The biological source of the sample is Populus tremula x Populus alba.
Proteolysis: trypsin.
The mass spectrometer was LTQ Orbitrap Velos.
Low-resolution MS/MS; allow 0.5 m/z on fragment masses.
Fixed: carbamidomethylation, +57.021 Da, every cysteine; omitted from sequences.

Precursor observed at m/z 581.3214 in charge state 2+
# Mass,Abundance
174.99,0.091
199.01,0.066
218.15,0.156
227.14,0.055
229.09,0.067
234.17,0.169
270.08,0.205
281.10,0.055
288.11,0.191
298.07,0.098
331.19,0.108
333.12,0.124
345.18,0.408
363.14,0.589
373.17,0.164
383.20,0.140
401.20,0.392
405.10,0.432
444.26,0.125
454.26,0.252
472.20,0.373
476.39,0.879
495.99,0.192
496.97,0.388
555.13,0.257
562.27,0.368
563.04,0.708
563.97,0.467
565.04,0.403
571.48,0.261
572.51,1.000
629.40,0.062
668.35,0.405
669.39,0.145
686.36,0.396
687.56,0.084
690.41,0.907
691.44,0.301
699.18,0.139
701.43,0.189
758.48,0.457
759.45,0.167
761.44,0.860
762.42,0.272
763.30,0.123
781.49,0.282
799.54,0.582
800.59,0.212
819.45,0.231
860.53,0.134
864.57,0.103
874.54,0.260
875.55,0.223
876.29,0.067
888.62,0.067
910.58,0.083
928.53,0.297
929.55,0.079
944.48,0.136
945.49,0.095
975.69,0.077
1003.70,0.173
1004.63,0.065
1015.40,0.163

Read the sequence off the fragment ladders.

The precursor ion at m/z 581.3214 carries charge 2+, so its neutral mass is 1160.628 Da.

y-ion series, C-terminus onward, starting at 19.018 (water plus a proton):
y2 234.17: +215.15 = possibly K/Q + S, or N + T (order not shown)
y3 363.14: +128.97 = E
y4 476.39: +113.25 = L/I
y6 690.41: +214.02 = possibly D + V, or L/I + T (order not shown)
y7 761.44: +71.03 = A
y8 874.54: +113.10 = L/I
y9 1003.70: +129.16 = E
From the last y ion to the intact peptide (MH+): 157.94 = possibly A + S, or G + T (order not shown)

b ladder, starting at 1.007 for a proton, read from the N-terminus:
b? 288.11: +287.10 = possibly M + R, or T + W (order not shown)
b? 401.20: +113.09 = L/I
b? 472.20: +71.00 = A
b? 686.36: +214.16 = possibly D + V, or L/I + T (order not shown)
b? 799.54: +113.18 = L/I
b? 928.53: +128.99 = E
b? 1015.40: +86.87 = S
MH+ - H2O - last b ion: 128.22 = K/Q

Putting the steps together: [157.94 Da]ELA[214.16 Da]LES(K/Q). This is not a full sequence. Mass does not tell L from I, so L stands for either.

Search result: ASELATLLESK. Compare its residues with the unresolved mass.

Gap 157.94 -> AS (158.069)
Gap 214.16 -> TL (214.132)
The peptide's calculated mass is 1160.629 Da.

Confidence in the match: very strong
Assigned peaks: 234.17 y2, 363.14 y3, 476.39 y4, 690.41 y6, 761.44 y7, 874.54 y8, 1003.70 y9, 288.11 b3, 401.20 b4, 472.20 b5, 686.36 b7, 799.54 b8, 928.53 b9, 1015.40 b10, 270.08 b3-H2O, 383.20 b4-H2O, 454.26 b5-H2O, 668.35 b7-H2O, 781.49 b8-H2O, 910.58 b9-H2O, 373.17 a4, 444.26 a5, 572.51 p-H2O^2+, 669.39 b7-H2O isotope, 691.44 y6 isotope, 762.42 y7 isotope, 800.59 b8 isotope, 929.55 b9 isotope, 1004.63 y9 isotope